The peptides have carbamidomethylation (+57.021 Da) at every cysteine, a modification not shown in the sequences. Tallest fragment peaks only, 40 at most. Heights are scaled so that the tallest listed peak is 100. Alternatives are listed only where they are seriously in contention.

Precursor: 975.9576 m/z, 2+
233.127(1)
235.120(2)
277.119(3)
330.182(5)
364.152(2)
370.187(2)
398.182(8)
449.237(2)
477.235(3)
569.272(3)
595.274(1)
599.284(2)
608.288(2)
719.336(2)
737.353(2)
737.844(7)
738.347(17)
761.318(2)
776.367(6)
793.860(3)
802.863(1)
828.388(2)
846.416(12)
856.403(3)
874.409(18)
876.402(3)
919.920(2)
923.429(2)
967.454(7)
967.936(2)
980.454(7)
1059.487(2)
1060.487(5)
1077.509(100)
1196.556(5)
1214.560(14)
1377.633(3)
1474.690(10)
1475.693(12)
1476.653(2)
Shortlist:
#1 LSFEPYHPGFGGNSASAGR (confidence 90%)
Formula: C87H123N25O27; Calculated mass: 1949.9020 Da; Explained intensity: 85%; Taxon: Sordaria macrospora; Precursor neutral mass: 1949.901 Da; Order taken from the database: L1-E4, G12-R19
Interpreted peaks:
235.120,internal HP
277.119,internal FE
330.182,b(3)-H2O+
364.152,internal SFE
398.182,internal PYH
449.237,a(4)+
477.235,b(4)+
599.284,y(13)-NH3++
719.336,y(8)+
737.353,b(6)+
737.844,y(15)++
776.367,y(9)+
793.860,y(16)-NH3++
846.416,a(7)+
856.403,b(7)-H2O+
874.409,b(7)+
923.429,y(10)+
967.454,prec-NH3++
980.454,y(11)+
1059.487,y(12)-H2O+
1060.487,y(12)-NH3+
1077.509,y(12)+
1196.556,y(13)-H2O+
1214.560,y(13)+
1377.633,y(14)+
1474.690,y(15)+
1475.693,y(15)+ M+1

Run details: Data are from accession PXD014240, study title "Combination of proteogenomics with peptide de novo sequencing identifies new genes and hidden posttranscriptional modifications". The sample was obtained from Sordaria macrospora. The sample: strain: R19027 (wild type); genotype: wild type; genome: PRJNA391581; material: mycelium; time: 7 days; medium: BMM liquid medium; method: trypsin digestion, pH 8. Proteins were cut into peptides with trypsin.